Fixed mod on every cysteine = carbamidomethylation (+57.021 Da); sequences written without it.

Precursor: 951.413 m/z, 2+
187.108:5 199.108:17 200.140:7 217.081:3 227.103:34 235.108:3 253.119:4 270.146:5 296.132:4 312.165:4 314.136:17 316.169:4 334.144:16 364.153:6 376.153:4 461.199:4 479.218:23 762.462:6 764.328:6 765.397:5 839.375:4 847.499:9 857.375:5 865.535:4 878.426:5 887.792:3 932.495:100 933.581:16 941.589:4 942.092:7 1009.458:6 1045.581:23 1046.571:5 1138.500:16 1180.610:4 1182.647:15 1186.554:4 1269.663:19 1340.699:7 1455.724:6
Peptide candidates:
1. NIVDGNHQMEPGMPESF (highly likely, 90%)
Modified residues: none | Explained intensity: 17% | Neutral mass: 1900.811 Da | Peptide ends: one end was not made by the enzyme
Explained peaks:
479.218 y4
1138.500 b10
200.140 a2
1009.458 b9
364.153 y3-18
764.328 y7
878.426 b8
253.119 y2
235.108 y2-18

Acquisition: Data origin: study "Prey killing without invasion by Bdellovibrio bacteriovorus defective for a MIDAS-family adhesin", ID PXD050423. Sample details: organism: Escherichia coli prey with Bdellovibrio bacteriovorus predator; strain: B. bacteriovorus HD100 Δbd0875 on E. coli S17-1; material: empty bdelloplasts enriched by Percoll gradient; genotype: predator deletion of bd0875 (MIDAS adhesin). Proteolysis: trypsin. Which instrument and fragmentation? Q Exactive and HCD.